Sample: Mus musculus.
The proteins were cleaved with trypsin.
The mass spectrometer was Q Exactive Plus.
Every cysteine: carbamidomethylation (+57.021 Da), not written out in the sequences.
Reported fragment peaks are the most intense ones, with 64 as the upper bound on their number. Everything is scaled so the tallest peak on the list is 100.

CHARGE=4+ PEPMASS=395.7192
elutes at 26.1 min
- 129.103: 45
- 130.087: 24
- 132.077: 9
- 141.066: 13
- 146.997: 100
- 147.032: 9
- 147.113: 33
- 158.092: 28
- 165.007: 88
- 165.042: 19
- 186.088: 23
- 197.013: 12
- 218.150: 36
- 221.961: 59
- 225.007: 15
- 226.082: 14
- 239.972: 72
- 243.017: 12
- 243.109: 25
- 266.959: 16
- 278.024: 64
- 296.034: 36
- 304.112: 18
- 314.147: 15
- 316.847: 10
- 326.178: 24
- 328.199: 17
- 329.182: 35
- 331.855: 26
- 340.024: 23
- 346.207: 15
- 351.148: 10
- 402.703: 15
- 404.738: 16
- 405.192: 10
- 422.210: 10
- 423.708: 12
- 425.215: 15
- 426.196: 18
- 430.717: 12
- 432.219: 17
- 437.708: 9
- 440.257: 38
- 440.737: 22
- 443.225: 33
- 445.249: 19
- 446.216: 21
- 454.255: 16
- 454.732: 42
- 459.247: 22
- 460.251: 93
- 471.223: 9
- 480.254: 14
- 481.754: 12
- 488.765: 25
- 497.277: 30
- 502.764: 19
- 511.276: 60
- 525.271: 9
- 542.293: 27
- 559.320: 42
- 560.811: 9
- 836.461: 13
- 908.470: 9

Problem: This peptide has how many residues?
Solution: Its length is 14 residues.

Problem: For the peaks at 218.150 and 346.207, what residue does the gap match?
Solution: Gap: 128.057 | Match: glutamine (Q) | Residue mass: 128.059

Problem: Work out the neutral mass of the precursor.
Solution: First m/z − 1.00728, then × 4: 1578.848 Da.

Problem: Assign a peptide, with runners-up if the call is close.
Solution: NADKHKDVIVNQAK
Estimated probability: 0.99

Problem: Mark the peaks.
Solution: 129.10 (y1-H2O) | 130.09 (y1-NH3) | 147.11 (y1) | 158.09 (a2) | 186.09 (b2) | 218.15 (y2) | 314.15 (int. NQA) | 328.20 (y3-H2O) | 329.18 (y3-NH3) | 346.21 (y3) | 443.23 (y4-NH3) | 446.22 (b8-NH3²⁺) | 454.73 (b8²⁺) | 460.25 (y4) | 480.25 (int. HKDV) | 502.76 (b9-NH3²⁺) | 511.28 (b9²⁺) | 542.29 (y5-NH3) | 559.32 (y5) | 560.81 (b10²⁺)